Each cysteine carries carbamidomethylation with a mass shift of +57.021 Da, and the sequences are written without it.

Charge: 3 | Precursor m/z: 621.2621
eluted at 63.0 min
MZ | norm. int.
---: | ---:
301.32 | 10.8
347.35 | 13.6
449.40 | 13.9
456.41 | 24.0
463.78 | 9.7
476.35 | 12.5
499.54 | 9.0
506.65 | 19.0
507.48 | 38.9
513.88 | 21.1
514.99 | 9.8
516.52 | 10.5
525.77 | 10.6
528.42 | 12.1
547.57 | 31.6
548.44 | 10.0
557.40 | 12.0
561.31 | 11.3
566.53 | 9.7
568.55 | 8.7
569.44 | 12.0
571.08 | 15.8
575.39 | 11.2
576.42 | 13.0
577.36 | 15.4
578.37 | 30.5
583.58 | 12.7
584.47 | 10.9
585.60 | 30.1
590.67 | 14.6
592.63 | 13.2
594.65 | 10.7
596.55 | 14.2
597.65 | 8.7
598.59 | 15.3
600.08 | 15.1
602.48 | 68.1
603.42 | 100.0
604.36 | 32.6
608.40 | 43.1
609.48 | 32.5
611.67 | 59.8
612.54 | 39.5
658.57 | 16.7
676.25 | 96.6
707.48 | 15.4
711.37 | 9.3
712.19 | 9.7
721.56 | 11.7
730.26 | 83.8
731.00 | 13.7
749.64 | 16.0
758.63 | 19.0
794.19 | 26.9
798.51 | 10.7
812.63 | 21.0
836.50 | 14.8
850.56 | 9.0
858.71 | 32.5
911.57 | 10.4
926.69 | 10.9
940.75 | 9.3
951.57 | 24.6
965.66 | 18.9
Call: unknown

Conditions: Source species: Homo sapiens. The digest was prepared with trypsin. Fragmentation type: CID. Expect fragment mass errors of up to 0.5 m/z.